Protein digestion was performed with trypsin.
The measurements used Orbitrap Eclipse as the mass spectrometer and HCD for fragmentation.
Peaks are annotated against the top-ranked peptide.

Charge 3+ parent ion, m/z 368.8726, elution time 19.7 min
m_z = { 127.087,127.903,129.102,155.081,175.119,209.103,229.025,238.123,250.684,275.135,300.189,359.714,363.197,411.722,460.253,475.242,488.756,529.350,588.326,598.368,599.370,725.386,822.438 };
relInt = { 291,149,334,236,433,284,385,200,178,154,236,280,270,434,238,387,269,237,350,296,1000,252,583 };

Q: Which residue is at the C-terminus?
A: Arginine, i.e. R.

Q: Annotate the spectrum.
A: y(1) 175.119; y(3) 475.242; y(3)^2 238.123; y(4) 588.326; y(5) 725.386; y(5)^2 363.197; y(6) 822.438; y(6)^2 411.722; y(7)^2 460.253; y(8)^2 488.756; int GP-CO 127.087; int GP 155.081

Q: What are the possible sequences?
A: KGPPHLHYR
Posterior probability: 99%

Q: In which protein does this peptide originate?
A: Dedicator of cytokinesis protein 3 (DOCK3, Q8IZD9), residues 306 to 314.

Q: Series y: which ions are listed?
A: y1, y3, y4, y5, y6, y7 and y8.